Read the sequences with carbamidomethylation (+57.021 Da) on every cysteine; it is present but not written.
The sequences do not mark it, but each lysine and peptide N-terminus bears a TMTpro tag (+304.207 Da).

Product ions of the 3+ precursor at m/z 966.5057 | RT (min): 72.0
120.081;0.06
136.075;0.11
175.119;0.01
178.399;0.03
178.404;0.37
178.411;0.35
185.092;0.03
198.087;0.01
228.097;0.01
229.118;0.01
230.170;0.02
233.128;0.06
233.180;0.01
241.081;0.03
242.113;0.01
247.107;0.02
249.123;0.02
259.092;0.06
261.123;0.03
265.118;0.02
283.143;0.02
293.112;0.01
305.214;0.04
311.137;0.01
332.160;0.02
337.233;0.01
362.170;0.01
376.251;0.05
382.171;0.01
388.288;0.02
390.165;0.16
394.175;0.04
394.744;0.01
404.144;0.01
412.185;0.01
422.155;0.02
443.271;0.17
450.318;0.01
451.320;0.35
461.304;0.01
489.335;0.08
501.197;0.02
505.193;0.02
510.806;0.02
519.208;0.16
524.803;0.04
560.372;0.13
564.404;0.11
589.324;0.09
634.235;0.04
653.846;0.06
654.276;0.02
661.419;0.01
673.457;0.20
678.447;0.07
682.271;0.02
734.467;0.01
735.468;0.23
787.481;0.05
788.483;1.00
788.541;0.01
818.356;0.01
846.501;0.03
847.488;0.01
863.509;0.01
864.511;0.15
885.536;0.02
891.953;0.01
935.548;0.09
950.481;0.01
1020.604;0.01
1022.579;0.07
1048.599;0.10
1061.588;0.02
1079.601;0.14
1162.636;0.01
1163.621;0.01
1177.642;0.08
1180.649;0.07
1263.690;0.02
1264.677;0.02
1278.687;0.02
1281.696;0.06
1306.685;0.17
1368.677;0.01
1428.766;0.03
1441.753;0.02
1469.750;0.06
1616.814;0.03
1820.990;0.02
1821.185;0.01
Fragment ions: y(1) +K (451.32) | y(2) +I (564.40) | y(3) +N (678.45) | y(4) +G (735.47) | y(5) +E (864.51) | y(6) +A (935.55) | y(7) +S (1022.58) | y(8) +G (1079.60) | y(9) +T (1180.65) | y(10) +T (1281.70) | y(11) +F (1428.77) | b(1) +A (376.25) | b(2) +L (489.34) | b(3) +A (560.37) | b(4) +L (673.46) | b(5) +D (788.48) | b(6) +P (885.54) | b(7) +Y (1048.60) | b(8) +E (1177.64) | b(9) +E (1306.69) | b(10) +Y (1469.75) | b(11) +F (1616.81) | y(3)-17 (661.42) | y(5)-18 (846.50) | y(5)-17 (847.49) | y(8)-18 (1061.59) | y(9)-18 (1162.64) | y(9)-17 (1163.62) | y(10)-18 (1263.69) | y(10)-17 (1264.68) | a(7) (1020.60) | a(9) (1278.69) | a(10) (1441.75) | int LD (229.12) | int PY-28 (233.13) | int EE-18 (241.08) | int FT (249.12) | int EE (259.09) | int PY (261.12) | int YE-28 (265.12) | int YF-28 (283.14) | int YE (293.11) | int YF (311.14) | int PYE (390.17) | int YFT-18 (394.18) | int YEE-18 (404.14) | int YFT (412.19) | int YEE (422.16) | int DPYE (505.19) | int PYEE (519.21) | int PYEEY (682.27) | imm F (120.08) | imm Y (136.08) | tag ion (305.21)
Peptide: ALALDPYEEYFTTGSAEGNIK
Assignment confidence: 99%
Other contenders: -
Modified residues: only the fixed ones
Calculated mass: 2896.4992 Da
Mass error: -1.3 ppm
Source protein: DmX-like protein 2 (DMXL2, Q8TDJ6)
Position in protein: 2947-2967
Species: Homo sapiens
Neutral mass: 2896.495 Da
Order not fixed by the main ion series: none

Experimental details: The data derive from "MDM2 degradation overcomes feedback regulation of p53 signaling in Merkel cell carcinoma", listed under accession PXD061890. Source organism: Homo sapiens. Cleaved with trypsin. Instrument: Orbitrap Fusion Lumos, HCD.